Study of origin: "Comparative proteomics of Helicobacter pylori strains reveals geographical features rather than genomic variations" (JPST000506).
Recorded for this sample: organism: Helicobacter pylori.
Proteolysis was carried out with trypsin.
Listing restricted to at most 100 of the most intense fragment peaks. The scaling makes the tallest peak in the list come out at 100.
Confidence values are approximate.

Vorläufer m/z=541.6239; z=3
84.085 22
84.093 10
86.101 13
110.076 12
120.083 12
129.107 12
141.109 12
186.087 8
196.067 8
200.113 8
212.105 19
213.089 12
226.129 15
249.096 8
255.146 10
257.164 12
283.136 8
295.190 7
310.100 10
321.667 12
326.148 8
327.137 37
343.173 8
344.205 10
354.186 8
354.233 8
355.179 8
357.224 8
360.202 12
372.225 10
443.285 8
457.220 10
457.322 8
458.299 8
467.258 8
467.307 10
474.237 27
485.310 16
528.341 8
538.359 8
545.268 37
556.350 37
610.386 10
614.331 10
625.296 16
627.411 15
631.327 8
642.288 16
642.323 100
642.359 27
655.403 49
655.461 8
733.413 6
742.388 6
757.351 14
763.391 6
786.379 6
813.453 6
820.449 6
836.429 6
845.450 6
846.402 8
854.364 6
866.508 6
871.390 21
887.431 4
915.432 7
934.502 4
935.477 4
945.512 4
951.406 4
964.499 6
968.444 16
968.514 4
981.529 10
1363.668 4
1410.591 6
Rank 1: KGSVIAVPNDPANQGR, probability 99%
PTMs: none
Calculated monoisotopic mass: 1621.8536 Da
Error: -2.3 ppm
Peak assignments:
y3+: 360.202
y4+: 474.237
y5+: 545.268
y6+: 642.323
y6++: 321.667
y7+: 757.351
y8+: 871.390
y9+: 968.444
b4+: 372.225
b5+: 485.310
b6+: 556.350
b7+: 655.403
b9+: 866.508
b10+: 981.529
y3-NH3+: 343.173
y4-NH3+: 457.220
y6-NH3+: 625.296
y8-NH3+: 854.364
y9-NH3+: 951.406
b3-H2O+: 255.146
b5-H2O+: 467.307
b10-NH3+: 964.499
a7+: 627.411
internal AN: 186.087
internal PAN: 283.136